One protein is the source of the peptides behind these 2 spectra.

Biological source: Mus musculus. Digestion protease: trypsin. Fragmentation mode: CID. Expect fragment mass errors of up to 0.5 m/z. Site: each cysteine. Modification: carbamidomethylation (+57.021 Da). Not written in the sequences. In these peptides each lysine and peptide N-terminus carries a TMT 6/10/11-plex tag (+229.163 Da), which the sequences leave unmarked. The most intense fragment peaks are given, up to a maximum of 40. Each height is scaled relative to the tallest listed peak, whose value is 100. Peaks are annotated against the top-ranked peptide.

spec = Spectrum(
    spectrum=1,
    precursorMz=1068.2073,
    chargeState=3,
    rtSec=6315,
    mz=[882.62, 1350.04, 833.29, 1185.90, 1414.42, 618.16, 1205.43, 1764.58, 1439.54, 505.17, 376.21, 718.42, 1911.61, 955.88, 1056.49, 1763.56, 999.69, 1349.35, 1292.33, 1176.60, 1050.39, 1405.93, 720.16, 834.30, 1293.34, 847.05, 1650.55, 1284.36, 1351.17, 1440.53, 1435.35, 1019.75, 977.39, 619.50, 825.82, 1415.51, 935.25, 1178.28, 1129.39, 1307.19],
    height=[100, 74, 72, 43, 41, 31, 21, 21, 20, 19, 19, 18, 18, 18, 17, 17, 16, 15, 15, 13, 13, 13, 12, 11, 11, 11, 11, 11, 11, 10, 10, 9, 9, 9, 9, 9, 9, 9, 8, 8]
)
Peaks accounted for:
* 376.21 = y1 +K
* 505.17 = y2 +E
* 618.16 = y3 +L
* 833.29 = y5 +SQ
* 1205.43 = y9
* 1439.54 = y11 +FS
* 720.16 = y11²⁺
* 1056.49 = y17²⁺
* 1435.35 = b10
* 1650.55 = b12 +SQ
* 825.82 = b12²⁺
* 1763.56 = b13 +I
* 882.62 = b13²⁺
* 955.88 = b14²⁺ +F
* 999.69 = b15²⁺ +S
* 1129.39 = b18²⁺ +GSD
* 1185.90 = b19²⁺ +I
* 1350.04 = b22²⁺ +SQL
* 1414.42 = b23²⁺ +E
* 1176.60 = b19-H2O²⁺
* 1178.28 = b8 or y19²⁺
* 834.30 = y5+i
* 1440.53 = y11+i
* 1764.58 = b13+i
Candidates:
- LEDFLEDSQESQIFSGSDISQLEK | firm, 99%

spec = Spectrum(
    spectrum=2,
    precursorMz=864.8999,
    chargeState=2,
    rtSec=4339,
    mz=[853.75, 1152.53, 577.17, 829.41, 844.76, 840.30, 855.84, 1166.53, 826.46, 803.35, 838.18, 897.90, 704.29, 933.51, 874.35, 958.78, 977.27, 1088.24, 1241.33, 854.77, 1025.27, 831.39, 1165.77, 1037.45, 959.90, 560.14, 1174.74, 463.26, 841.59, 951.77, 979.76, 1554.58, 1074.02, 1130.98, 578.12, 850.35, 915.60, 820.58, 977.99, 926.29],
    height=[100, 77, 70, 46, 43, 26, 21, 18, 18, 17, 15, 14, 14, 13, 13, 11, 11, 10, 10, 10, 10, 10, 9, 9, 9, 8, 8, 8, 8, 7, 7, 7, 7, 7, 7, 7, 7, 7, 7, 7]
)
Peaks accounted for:
* 577.17 = y4
* 926.29 = y7 +AYD
* 1025.27 = y8 +V
* 1241.33 = y10 +SE
* 704.29 = b4
* 803.35 = b5 +V
* 874.35 = b6 +A
* 1037.45 = b7 +Y
* 1152.53 = b8 +D
* 1554.58 = b11 +WSE
* 560.14 = y4-NH3
* 838.18 = y6-NH3
* 855.84 = parent-H2O²⁺
* 578.12 = y4+i
Candidates:
- EESEVAYDWSER | firm, 99%

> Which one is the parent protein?
Dystonin (Dst, Q91ZU6).